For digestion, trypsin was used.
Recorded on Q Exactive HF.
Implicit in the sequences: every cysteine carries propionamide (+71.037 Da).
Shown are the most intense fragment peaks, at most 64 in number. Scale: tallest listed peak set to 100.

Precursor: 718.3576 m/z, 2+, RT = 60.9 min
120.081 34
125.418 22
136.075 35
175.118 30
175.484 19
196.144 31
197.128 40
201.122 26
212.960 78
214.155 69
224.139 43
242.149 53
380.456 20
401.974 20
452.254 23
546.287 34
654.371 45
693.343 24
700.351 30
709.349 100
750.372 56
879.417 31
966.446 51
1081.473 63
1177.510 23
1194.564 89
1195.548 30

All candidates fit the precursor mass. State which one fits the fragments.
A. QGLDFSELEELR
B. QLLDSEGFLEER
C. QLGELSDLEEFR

QLLDSEGFLEER, listed as B. b and y ions matched in the spectrum: 2 for A, 9 for B and 4 for C.

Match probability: 99%
Peaks accounted for: y1 175.118; y4 546.287; y5 693.343; y6 750.372; y7 879.417; y8 966.446; y9 1081.473; y10 1194.564; b2 242.149; y10-NH3 1177.510; b2-H2O 224.139; b4-H2O 452.254; a2 214.155; p-H2O++ 709.349; imm(F) 120.081